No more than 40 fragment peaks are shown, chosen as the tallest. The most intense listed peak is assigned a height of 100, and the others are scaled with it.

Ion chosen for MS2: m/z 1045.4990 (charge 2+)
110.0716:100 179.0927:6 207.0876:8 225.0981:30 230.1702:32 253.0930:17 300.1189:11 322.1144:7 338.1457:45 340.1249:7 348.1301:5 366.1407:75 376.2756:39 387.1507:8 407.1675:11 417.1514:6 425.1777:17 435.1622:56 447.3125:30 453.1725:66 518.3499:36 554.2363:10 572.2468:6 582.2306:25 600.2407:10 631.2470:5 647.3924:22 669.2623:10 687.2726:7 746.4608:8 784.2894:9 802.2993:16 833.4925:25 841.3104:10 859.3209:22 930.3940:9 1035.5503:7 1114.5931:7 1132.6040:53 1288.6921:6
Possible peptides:
1. [Acetyl]-ADHSFSDGVPSDSVEAAK[TMT6plex] (99%)
Formula: C86[13C]4H137N22[15N]O34
Monoisotopic mass: 2088.9803 Da
Matched intensity: 95%
Protein match: Nucleosome assembly protein 1-like 4 (NAP1L4, Q99733)
Peak labels:
110.0716 100 Imm-H
179.0927 6 ?
207.0876 8 internal HS-H2O
225.0981 30 internal HS
230.1702 32 whole tag
253.0930 17 internal DH
300.1189 11 internal PSD
322.1144 7 internal DHS-H2O
338.1457 45 a3
340.1249 7 internal DHS
348.1301 5 b3-H2O
366.1407 75 b3
376.2756 39 y1
387.1507 8 internal PSDS
407.1675 11 ?
417.1514 6 ?
425.1777 17 a4
435.1622 56 b4-H2O
447.3125 30 y2
453.1725 66 b4
518.3499 36 y3
554.2363 10 ?
572.2468 6 a5
582.2306 25 b5-H2O
600.2407 10 b5
631.2470 5 ?
647.3924 22 y4
669.2623 10 b6-H2O
687.2726 7 b6
746.4608 8 y5
784.2894 9 b7-H2O
802.2993 16 b7
833.4925 25 y6
841.3104 10 b8-H2O
859.3209 22 b8
930.3940 9 ?
1035.5503 7 y8
1114.5931 7 y9-H2O
1132.6040 53 y9
1288.6921 6 y11

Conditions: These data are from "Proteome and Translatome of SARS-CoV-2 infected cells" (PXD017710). The sample derives from Homo sapiens. Sample details: run type: fraction series; material: cells; fraction: 3. The proteins were cleaved with trypsin. How were the spectra acquired? On Q Exactive HF, using HCD.